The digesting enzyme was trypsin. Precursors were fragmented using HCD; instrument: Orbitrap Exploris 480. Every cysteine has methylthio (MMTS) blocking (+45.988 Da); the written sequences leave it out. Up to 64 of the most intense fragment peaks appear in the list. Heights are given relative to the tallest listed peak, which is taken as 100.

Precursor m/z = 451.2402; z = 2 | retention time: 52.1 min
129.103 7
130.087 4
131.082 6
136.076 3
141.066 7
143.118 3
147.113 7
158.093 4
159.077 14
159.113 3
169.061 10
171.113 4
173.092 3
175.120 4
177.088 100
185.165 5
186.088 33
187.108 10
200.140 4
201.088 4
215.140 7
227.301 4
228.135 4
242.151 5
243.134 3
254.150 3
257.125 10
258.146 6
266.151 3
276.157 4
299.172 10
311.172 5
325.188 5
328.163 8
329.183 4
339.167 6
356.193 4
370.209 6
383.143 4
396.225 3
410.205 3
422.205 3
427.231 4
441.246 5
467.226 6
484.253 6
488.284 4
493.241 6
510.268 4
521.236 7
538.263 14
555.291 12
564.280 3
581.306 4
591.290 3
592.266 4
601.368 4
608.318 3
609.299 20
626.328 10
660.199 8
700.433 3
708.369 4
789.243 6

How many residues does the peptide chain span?
Number of residues: 10.

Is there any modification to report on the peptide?
No, nothing to report.

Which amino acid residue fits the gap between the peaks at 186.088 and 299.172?
gap=113.084; residue=leucine or isoleucine (L/I); residue mass=113.084

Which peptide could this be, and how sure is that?
ANLGQAAVSA - high, 95%

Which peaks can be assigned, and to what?
internal-LG-CO: 143.118
a2: 158.093
y2-H2O: 159.077
internal-VS-CO: 159.113
b2-NH3: 169.061
internal-LG: 171.113
y2: 177.088
b2: 186.088
internal-VS: 187.108
internal-NL-CO: 200.140
internal-NL: 228.135
internal-AAV: 242.151
internal-GQA: 257.125
y3-H2O: 258.146
y3: 276.157
b3: 299.172
internal-GQAA: 328.163
y4-H2O: 329.183
b4-NH3: 339.167
b4: 356.193
internal-LGQA: 370.209
b5-NH3: 467.226
b5: 484.253
b6-NH3: 538.263
b6: 555.291
b7-H2O: 608.318
b7-NH3: 609.299
b7: 626.328
b8-NH3: 708.369

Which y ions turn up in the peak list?
y2 and y3.

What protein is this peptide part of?
Methylcrotonoyl-CoA carboxylase subunit alpha, mitochondrial (MCCA, Q42523), residues 289 to 298 (shared; other genes: 2).